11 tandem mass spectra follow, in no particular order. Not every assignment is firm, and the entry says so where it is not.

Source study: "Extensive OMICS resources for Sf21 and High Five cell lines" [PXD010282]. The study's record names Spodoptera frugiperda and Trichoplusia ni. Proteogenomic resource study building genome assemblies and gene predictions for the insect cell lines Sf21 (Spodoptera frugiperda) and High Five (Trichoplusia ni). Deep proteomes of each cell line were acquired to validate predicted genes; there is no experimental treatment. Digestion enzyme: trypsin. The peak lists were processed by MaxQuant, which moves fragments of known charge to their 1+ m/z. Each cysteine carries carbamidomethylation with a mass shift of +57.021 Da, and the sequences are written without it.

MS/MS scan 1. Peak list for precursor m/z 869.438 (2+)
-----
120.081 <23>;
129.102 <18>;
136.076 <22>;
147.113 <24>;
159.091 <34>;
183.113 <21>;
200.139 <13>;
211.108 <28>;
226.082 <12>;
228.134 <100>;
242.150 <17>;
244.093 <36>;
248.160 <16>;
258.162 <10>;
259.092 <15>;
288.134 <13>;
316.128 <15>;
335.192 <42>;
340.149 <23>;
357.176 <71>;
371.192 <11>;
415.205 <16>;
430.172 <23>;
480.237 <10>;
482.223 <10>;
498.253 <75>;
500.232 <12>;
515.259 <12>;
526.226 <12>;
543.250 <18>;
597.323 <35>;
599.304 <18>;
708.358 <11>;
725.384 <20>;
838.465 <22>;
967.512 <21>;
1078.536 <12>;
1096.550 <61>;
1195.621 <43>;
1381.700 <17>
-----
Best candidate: LNEWVEELQVYSTK - confident
Peak annotations:
-----
120.081 <23> unassigned;
129.102 <18> y1-H2O;
136.076 <22> imm. Y;
147.113 <24> y1;
159.091 <34> imm. W;
183.113 <21> unassigned;
200.139 <13> a2;
211.108 <28> b2-NH3;
226.082 <12> int NE-H2O;
228.134 <100> b2;
242.150 <17> int LQ;
244.093 <36> int NE;
248.160 <16> y2;
258.162 <10> unassigned;
259.092 <15> int EE;
288.134 <13> int EW-CO;
316.128 <15> int EW;
335.192 <42> y3;
340.149 <23> b3-NH3;
357.176 <71> b3;
371.192 <11> int ELQ;
415.205 <16> unassigned;
430.172 <23> int NEW;
480.237 <10> unassigned;
482.223 <10> unassigned;
498.253 <75> y4;
500.232 <12> int EELQ;
515.259 <12> a4;
526.226 <12> b4-NH3;
543.250 <18> b4;
597.323 <35> y5;
599.304 <18> unassigned;
708.358 <11> y6-NH3;
725.384 <20> y6;
838.465 <22> y7;
967.512 <21> y8;
1078.536 <12> y9-H2O;
1096.550 <61> y9;
1195.621 <43> y10;
1381.700 <17> y11
-----

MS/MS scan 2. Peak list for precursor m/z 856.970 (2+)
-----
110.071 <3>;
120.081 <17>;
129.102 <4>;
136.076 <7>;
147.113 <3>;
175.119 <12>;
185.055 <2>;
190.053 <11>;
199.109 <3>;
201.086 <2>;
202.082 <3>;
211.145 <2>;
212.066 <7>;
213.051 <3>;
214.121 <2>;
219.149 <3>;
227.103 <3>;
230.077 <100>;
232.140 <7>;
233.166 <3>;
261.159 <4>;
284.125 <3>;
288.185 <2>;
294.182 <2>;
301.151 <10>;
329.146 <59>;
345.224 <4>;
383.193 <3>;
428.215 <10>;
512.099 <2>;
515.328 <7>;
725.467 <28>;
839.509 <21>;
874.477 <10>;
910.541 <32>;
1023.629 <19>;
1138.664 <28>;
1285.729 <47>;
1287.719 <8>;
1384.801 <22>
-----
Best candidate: DNVVFDIANPLGLLGR - confident
Peak annotations:
-----
110.071 <3> unassigned;
120.081 <17> imm. F;
129.102 <4> unassigned;
136.076 <7> unassigned;
147.113 <3> unassigned;
175.119 <12> y1;
185.055 <2> unassigned;
190.053 <11> unassigned;
199.109 <3> unassigned;
201.086 <2> unassigned;
202.082 <3> a2;
211.145 <2> int PL;
212.066 <7> b2-H2O;
213.051 <3> b2-NH3;
214.121 <2> int NV;
219.149 <3> unassigned;
227.103 <3> unassigned;
230.077 <100> b2;
232.140 <7> y2;
233.166 <3> unassigned;
261.159 <4> unassigned;
284.125 <3> unassigned;
288.185 <2> unassigned;
294.182 <2> unassigned;
301.151 <10> a3;
329.146 <59> b3;
345.224 <4> y3;
383.193 <3> unassigned;
428.215 <10> b4;
512.099 <2> unassigned;
515.328 <7> y5;
725.467 <28> y7;
839.509 <21> y8;
874.477 <10> unassigned;
910.541 <32> y9;
1023.629 <19> y10;
1138.664 <28> y11;
1285.729 <47> y12;
1287.719 <8> unassigned;
1384.801 <22> y13
-----

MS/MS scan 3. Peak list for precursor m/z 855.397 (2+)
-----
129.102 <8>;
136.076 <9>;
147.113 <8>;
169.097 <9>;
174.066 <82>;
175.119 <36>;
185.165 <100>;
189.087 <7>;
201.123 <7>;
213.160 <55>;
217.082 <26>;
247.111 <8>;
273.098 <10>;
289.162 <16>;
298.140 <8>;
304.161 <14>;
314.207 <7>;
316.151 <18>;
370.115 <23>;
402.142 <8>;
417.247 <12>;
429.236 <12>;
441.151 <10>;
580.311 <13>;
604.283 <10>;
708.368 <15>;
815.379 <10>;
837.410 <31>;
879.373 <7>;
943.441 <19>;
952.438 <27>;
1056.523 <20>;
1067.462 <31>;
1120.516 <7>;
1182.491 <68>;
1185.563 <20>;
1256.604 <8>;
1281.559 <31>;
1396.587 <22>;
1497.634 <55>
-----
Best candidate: IVTDVDDDEQYIER - confident
Peak annotations:
-----
129.102 <8> unassigned;
136.076 <9> imm. Y;
147.113 <8> unassigned;
169.097 <9> unassigned;
174.066 <82> unassigned;
175.119 <36> y1;
185.165 <100> a2;
189.087 <7> int TD-CO;
201.123 <7> int VT;
213.160 <55> b2;
217.082 <26> int TD;
247.111 <8> unassigned;
273.098 <10> unassigned;
289.162 <16> unassigned;
298.140 <8> int VTD-H2O;
304.161 <14> y2;
314.207 <7> b3;
316.151 <18> int VTD;
370.115 <23> unassigned;
402.142 <8> unassigned;
417.247 <12> y3;
429.236 <12> b4;
441.151 <10> unassigned;
580.311 <13> y4;
604.283 <10> unassigned;
708.368 <15> y5;
815.379 <10> unassigned;
837.410 <31> y6;
879.373 <7> unassigned;
943.441 <19> unassigned;
952.438 <27> y7;
1056.523 <20> unassigned;
1067.462 <31> y8;
1120.516 <7> unassigned;
1182.491 <68> y9;
1185.563 <20> unassigned;
1256.604 <8> unassigned;
1281.559 <31> y10;
1396.587 <22> y11;
1497.634 <55> y12
-----

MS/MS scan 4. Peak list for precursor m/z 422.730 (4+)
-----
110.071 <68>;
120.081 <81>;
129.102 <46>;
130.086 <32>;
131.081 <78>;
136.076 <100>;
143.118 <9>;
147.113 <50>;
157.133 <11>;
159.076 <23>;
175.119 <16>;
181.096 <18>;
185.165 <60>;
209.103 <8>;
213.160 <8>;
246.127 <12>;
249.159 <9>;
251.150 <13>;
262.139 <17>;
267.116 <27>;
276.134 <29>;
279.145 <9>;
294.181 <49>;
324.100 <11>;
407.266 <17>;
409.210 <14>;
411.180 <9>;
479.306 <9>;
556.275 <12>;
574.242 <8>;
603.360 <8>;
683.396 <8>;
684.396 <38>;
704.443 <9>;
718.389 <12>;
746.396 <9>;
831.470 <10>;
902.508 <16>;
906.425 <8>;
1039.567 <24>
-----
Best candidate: VIYCIHALSSHLFK - confident
Peak annotations:
-----
110.071 <68> imm. H;
120.081 <81> imm. F;
129.102 <46> y1-H2O;
130.086 <32> y1-NH3;
131.081 <78> unassigned;
136.076 <100> imm. Y;
143.118 <9> unassigned;
147.113 <50> y1;
157.133 <11> unassigned;
159.076 <23> unassigned;
175.119 <16> unassigned;
181.096 <18> unassigned;
185.165 <60> a2;
209.103 <8> int HA;
213.160 <8> b2;
246.127 <12> unassigned;
249.159 <9> unassigned;
251.150 <13> int IH;
262.139 <17> unassigned;
267.116 <27> unassigned;
276.134 <29> unassigned;
279.145 <9> unassigned;
294.181 <49> y2;
324.100 <11> int YC;
407.266 <17> y3;
409.210 <14> unassigned;
411.180 <9> int CIH;
479.306 <9> unassigned;
556.275 <12> unassigned;
574.242 <8> int YCIH;
603.360 <8> unassigned;
683.396 <8> unassigned;
684.396 <38> unassigned;
704.443 <9> unassigned;
718.389 <12> y6;
746.396 <9> unassigned;
831.470 <10> y7;
902.508 <16> y8;
906.425 <8> unassigned;
1039.567 <24> y9
-----

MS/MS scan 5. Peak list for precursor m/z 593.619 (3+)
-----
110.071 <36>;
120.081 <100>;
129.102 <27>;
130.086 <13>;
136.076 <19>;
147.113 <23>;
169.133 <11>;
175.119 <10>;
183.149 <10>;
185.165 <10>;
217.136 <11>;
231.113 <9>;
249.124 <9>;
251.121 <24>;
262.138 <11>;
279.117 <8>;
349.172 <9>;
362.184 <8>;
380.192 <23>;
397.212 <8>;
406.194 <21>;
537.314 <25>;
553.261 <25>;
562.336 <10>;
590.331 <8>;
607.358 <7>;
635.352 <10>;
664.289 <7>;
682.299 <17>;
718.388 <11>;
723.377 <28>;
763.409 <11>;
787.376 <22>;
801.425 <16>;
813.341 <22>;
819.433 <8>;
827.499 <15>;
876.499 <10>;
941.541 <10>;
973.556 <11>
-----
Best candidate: LEHPLQTFMEFGSDK - confident
Peak annotations:
-----
110.071 <36> imm. H;
120.081 <100> imm. F;
129.102 <27> y1-H2O;
130.086 <13> y1-NH3;
136.076 <19> unassigned;
147.113 <23> y1;
169.133 <11> unassigned;
175.119 <10> unassigned;
183.149 <10> unassigned;
185.165 <10> unassigned;
217.136 <11> unassigned;
231.113 <9> int TF-H2O;
249.124 <9> int TF;
251.121 <24> int FM-CO;
262.138 <11> y2;
279.117 <8> int FM;
349.172 <9> y3;
362.184 <8> b3-H2O;
380.192 <23> b3;
397.212 <8> unassigned;
406.194 <21> y4;
537.314 <25> unassigned;
553.261 <25> y5;
562.336 <10> a5;
590.331 <8> b5;
607.358 <7> unassigned;
635.352 <10> unassigned;
664.289 <7> y6-H2O;
682.299 <17> y6;
718.388 <11> b6;
723.377 <28> unassigned;
763.409 <11> unassigned;
787.376 <22> unassigned;
801.425 <16> b7-H2O;
813.341 <22> y7;
819.433 <8> b7;
827.499 <15> unassigned;
876.499 <10> unassigned;
941.541 <10> unassigned;
973.556 <11> unassigned
-----

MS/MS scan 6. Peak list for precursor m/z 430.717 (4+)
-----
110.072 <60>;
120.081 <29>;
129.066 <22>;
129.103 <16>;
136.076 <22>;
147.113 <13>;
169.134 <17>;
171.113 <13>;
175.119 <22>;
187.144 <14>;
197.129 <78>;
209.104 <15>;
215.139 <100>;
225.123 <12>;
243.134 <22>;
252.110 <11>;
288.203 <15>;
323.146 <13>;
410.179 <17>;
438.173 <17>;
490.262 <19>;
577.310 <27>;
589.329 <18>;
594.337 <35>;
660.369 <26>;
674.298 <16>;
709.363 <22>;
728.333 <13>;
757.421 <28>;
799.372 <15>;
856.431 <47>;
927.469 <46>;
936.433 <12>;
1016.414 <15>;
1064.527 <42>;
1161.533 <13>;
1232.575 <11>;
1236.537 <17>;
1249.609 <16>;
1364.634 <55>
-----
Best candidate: no peptide assigned

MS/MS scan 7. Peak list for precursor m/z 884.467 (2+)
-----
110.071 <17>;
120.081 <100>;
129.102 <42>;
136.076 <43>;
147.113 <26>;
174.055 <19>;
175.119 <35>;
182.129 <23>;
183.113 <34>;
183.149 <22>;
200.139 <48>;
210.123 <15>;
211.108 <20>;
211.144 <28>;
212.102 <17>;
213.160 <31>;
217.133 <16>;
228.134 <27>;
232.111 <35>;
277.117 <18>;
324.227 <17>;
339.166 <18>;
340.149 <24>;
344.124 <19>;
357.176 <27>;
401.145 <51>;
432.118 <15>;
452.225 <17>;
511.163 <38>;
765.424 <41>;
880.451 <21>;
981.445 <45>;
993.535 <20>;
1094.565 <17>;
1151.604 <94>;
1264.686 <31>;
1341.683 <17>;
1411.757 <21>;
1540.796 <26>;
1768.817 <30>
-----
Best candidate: QVEFLGTLDTLVYNR - confident
Peak annotations:
-----
110.071 <17> unassigned;
120.081 <100> imm. F;
129.102 <42> unassigned;
136.076 <43> imm. Y;
147.113 <26> unassigned;
174.055 <19> unassigned;
175.119 <35> y1;
182.129 <23> unassigned;
183.113 <34> unassigned;
183.149 <22> unassigned;
200.139 <48> a2;
210.123 <15> b2-H2O;
211.108 <20> b2-NH3;
211.144 <28> unassigned;
212.102 <17> unassigned;
213.160 <31> int LV;
217.133 <16> unassigned;
228.134 <27> b2;
232.111 <35> unassigned;
277.117 <18> int EF;
324.227 <17> unassigned;
339.166 <18> b3-H2O;
340.149 <24> b3-NH3;
344.124 <19> unassigned;
357.176 <27> b3;
401.145 <51> unassigned;
432.118 <15> unassigned;
452.225 <17> y3;
511.163 <38> unassigned;
765.424 <41> y6;
880.451 <21> y7;
981.445 <45> unassigned;
993.535 <20> y8;
1094.565 <17> unassigned;
1151.604 <94> y10;
1264.686 <31> y11;
1341.683 <17> unassigned;
1411.757 <21> y12;
1540.796 <26> y13;
1768.817 <30> unassigned
-----

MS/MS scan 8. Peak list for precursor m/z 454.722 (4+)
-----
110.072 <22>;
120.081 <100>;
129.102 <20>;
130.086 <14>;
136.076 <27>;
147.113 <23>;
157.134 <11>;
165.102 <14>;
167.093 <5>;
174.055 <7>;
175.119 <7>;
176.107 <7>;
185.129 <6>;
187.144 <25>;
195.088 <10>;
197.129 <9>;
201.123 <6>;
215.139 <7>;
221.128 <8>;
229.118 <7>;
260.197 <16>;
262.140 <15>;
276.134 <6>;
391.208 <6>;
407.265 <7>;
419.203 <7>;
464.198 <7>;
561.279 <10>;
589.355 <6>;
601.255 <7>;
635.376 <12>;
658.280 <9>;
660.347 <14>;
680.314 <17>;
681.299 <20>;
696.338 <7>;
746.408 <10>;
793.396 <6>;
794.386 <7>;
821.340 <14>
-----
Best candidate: QIGHFDLALYGHSDDK - probable
Peak annotations:
-----
110.072 <22> imm. H;
120.081 <100> imm. F;
129.102 <20> y1-H2O;
130.086 <14> y1-NH3;
136.076 <27> imm. Y;
147.113 <23> y1;
157.134 <11> int LA-CO;
165.102 <14> unassigned;
167.093 <5> int GH-CO;
174.055 <7> unassigned;
175.119 <7> unassigned;
176.107 <7> unassigned;
185.129 <6> int LA;
187.144 <25> unassigned;
195.088 <10> int GH;
197.129 <9> unassigned;
201.123 <6> int DL-CO;
215.139 <7> unassigned;
221.128 <8> unassigned;
229.118 <7> int DL;
260.197 <16> unassigned;
262.140 <15> y2;
276.134 <6> unassigned;
391.208 <6> unassigned;
407.265 <7> unassigned;
419.203 <7> b4-NH3;
464.198 <7> y4;
561.279 <10> unassigned;
589.355 <6> unassigned;
601.255 <7> y5;
635.376 <12> unassigned;
658.280 <9> y6;
660.347 <14> unassigned;
680.314 <17> b6-H2O;
681.299 <20> b6-NH3;
696.338 <7> unassigned;
746.408 <10> unassigned;
793.396 <6> b7-H2O;
794.386 <7> b7-NH3;
821.340 <14> y7
-----

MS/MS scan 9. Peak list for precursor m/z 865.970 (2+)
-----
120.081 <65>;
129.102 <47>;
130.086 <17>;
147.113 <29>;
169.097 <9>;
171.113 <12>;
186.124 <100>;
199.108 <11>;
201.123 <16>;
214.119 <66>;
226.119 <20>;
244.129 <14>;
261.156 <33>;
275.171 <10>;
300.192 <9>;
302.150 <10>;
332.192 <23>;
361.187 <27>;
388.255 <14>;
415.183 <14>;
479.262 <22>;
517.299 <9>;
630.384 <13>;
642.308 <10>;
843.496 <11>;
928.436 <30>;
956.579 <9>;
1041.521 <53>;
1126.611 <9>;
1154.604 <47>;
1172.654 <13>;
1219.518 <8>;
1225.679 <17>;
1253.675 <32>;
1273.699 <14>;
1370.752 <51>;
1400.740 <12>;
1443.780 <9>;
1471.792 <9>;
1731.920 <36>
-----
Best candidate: NVFPTTDLNVLELGAK - confident
Peak annotations:
-----
120.081 <65> imm. F;
129.102 <47> y1-H2O;
130.086 <17> y1-NH3;
147.113 <29> y1;
169.097 <9> unassigned;
171.113 <12> int LG;
186.124 <100> a2;
199.108 <11> int PT;
201.123 <16> y2-NH3;
214.119 <66> b2;
226.119 <20> unassigned;
244.129 <14> unassigned;
261.156 <33> unassigned;
275.171 <10> y3;
300.192 <9> unassigned;
302.150 <10> unassigned;
332.192 <23> unassigned;
361.187 <27> b3;
388.255 <14> y4;
415.183 <14> int PTTD;
479.262 <22> unassigned;
517.299 <9> y5;
630.384 <13> y6;
642.308 <10> int PTTDLN;
843.496 <11> y8;
928.436 <30> unassigned;
956.579 <9> y9;
1041.521 <53> unassigned;
1126.611 <9> unassigned;
1154.604 <47> unassigned;
1172.654 <13> y11;
1219.518 <8> unassigned;
1225.679 <17> unassigned;
1253.675 <32> unassigned;
1273.699 <14> y12;
1370.752 <51> y13;
1400.740 <12> unassigned;
1443.780 <9> unassigned;
1471.792 <9> unassigned;
1731.920 <36> unassigned
-----

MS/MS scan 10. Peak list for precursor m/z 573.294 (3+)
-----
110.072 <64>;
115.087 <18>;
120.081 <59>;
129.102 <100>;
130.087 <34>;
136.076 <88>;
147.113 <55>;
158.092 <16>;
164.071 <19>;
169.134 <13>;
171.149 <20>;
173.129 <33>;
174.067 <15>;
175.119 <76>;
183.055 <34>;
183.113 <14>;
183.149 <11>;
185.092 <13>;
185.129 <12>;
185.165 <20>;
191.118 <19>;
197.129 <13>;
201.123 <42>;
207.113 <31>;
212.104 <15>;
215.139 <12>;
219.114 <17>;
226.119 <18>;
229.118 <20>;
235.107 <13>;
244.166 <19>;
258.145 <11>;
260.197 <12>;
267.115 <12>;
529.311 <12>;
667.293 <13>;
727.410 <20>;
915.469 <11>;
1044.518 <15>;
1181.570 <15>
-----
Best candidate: LPQPTHEEEFVVHR - probable
Peak annotations:
-----
110.072 <64> imm. H;
115.087 <18> unassigned;
120.081 <59> imm. F;
129.102 <100> unassigned;
130.087 <34> unassigned;
136.076 <88> unassigned;
147.113 <55> unassigned;
158.092 <16> y1-NH3;
164.071 <19> unassigned;
169.134 <13> unassigned;
171.149 <20> unassigned;
173.129 <33> unassigned;
174.067 <15> unassigned;
175.119 <76> y1;
183.055 <34> unassigned;
183.113 <14> unassigned;
183.149 <11> a2;
185.092 <13> unassigned;
185.129 <12> unassigned;
185.165 <20> unassigned;
191.118 <19> unassigned;
197.129 <13> unassigned;
201.123 <42> unassigned;
207.113 <31> unassigned;
212.104 <15> unassigned;
215.139 <12> unassigned;
219.114 <17> unassigned;
226.119 <18> unassigned;
229.118 <20> unassigned;
235.107 <13> unassigned;
244.166 <19> unassigned;
258.145 <11> unassigned;
260.197 <12> unassigned;
267.115 <12> unassigned;
529.311 <12> unassigned;
667.293 <13> unassigned;
727.410 <20> unassigned;
915.469 <11> y7;
1044.518 <15> y8;
1181.570 <15> y9
-----

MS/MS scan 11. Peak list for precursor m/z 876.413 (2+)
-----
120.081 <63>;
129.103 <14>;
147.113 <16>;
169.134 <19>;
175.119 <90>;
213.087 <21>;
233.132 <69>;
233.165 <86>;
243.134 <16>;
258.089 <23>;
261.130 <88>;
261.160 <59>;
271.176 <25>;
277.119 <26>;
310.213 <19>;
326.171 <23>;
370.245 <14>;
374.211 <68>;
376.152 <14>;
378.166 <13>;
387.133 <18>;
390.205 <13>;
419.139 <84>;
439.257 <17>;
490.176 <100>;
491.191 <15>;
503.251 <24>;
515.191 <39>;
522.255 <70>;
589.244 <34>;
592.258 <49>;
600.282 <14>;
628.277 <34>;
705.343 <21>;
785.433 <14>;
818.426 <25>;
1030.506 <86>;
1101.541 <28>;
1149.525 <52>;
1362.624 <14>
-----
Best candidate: IFETCAPDLLTNDDK - confident
Peak annotations:
-----
120.081 <63> imm. F;
129.103 <14> y1-H2O;
147.113 <16> y1;
169.134 <19> unassigned;
175.119 <90> unassigned;
213.087 <21> unassigned;
233.132 <69> unassigned;
233.165 <86> a2;
243.134 <16> unassigned;
258.089 <23> unassigned;
261.130 <88> unassigned;
261.160 <59> b2;
271.176 <25> unassigned;
277.119 <26> unassigned;
310.213 <19> unassigned;
326.171 <23> int PDL;
370.245 <14> unassigned;
374.211 <68> unassigned;
376.152 <14> unassigned;
378.166 <13> int FET;
387.133 <18> unassigned;
390.205 <13> b3;
419.139 <84> unassigned;
439.257 <17> int PDLL;
490.176 <100> unassigned;
491.191 <15> unassigned;
503.251 <24> unassigned;
515.191 <39> unassigned;
522.255 <70> unassigned;
589.244 <34> unassigned;
592.258 <49> y5;
600.282 <14> unassigned;
628.277 <34> unassigned;
705.343 <21> y6;
785.433 <14> unassigned;
818.426 <25> y7;
1030.506 <86> y9;
1101.541 <28> y10;
1149.525 <52> unassigned;
1362.624 <14> y12
-----